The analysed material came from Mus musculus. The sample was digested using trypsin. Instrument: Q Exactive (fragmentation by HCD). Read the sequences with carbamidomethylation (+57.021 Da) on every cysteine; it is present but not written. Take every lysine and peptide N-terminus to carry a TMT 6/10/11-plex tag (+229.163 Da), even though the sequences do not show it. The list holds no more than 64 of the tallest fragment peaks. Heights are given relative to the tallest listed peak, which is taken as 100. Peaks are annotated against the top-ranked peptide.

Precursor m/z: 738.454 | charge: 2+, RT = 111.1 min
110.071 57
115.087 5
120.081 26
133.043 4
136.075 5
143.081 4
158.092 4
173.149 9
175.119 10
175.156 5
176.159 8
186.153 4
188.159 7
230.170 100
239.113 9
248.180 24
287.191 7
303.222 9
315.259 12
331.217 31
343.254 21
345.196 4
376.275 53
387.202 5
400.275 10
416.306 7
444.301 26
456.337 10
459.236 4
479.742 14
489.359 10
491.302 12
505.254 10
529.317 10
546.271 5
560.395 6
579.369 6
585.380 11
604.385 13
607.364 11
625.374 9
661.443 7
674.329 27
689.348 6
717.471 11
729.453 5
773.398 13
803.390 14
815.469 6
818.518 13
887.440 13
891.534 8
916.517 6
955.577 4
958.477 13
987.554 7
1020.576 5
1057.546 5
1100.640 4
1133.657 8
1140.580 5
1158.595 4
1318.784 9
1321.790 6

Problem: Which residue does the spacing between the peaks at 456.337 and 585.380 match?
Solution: For a gap of 129.043, the match is glutamate (E), with residue mass 129.043.

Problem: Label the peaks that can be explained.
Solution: whole tag 230.170, y1 376.275, b1 343.254, a1 315.259, b3 585.380, b2 456.337, y2 489.359, y8 1133.657, y6 891.534, y4 661.443, b7 987.554, b5 815.469, b6 916.517, y3 560.395, y7 1020.576, p-18^2 729.453, b8 1100.640

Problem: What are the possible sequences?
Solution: LLETETALK, 0.99

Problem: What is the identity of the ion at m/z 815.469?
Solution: m/z 815.469 is b5: the first 5 residues (LLETE), charge 1+.

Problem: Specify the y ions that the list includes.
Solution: y1, y2, y3, y4, y6, y7 and y8.